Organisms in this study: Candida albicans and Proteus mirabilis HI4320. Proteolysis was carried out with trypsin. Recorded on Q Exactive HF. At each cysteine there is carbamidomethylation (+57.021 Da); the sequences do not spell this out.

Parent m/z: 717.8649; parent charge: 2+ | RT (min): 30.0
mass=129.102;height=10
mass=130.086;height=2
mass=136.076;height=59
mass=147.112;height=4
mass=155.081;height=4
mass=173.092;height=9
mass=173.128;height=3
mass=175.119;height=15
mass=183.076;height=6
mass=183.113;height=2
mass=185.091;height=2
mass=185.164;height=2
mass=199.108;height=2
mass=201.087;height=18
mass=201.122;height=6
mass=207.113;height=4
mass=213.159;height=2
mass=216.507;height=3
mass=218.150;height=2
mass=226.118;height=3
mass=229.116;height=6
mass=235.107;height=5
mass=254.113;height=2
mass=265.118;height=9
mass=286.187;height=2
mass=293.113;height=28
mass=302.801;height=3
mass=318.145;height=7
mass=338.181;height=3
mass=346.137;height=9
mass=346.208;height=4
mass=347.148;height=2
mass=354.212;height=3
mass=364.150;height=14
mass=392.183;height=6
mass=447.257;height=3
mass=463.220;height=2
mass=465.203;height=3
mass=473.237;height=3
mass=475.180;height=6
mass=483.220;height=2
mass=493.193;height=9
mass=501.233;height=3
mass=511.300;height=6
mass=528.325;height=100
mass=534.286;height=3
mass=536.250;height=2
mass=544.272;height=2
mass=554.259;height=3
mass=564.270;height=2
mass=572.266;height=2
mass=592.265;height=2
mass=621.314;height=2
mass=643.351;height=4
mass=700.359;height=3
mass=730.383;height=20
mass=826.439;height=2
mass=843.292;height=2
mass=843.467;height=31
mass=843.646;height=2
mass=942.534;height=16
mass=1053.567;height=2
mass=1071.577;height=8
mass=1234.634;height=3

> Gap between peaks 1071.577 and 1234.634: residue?
The gap amounts to 163.057; the matching residue is tyrosine (Y) at residue mass 163.063.

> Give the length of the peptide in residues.
It contains 12 residues.

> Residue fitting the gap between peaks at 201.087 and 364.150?
The interval measures 163.063 and matches tyrosine (Y), residue mass 163.063.

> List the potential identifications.
EAYEVLSDPQKR, 99%

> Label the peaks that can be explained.
528.325 = y4; 136.076 = immonium Y; 843.467 = y7; 293.113 = internal YE; 730.383 = y6; 201.087 = b2; 942.534 = y8; 175.119 = y1; 364.150 = b3; 173.092 = a2; 265.118 = internal YE-28; 493.193 = b4; 346.137 = b3-18; 1071.577 = y9; 183.076 = b2-18; 511.300 = y4-17; 392.183 = internal YEV; 475.180 = b4-18; 201.122 = internal LS; 229.116 = internal EV; 235.107 = internal AY; 207.113 = internal AY-28; 643.351 = y5; 226.118 = internal PQ; 173.128 = internal LS-28; 354.212 = internal PQK; 1234.634 = y10; 185.164 = internal VL-28; 286.187 = y2-17; 1053.567 = y9-18; 826.439 = y7-17; 183.113 = internal LS-18; 592.265 = b5; 213.159 = internal VL; 463.220 = internal AYEV

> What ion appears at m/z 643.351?
The signal at m/z 643.351 is annotated y5: the last 5 residues (DPQKR), charge 1+.

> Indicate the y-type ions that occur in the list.
y1, y4, y5, y6, y7, y8, y9 and y10.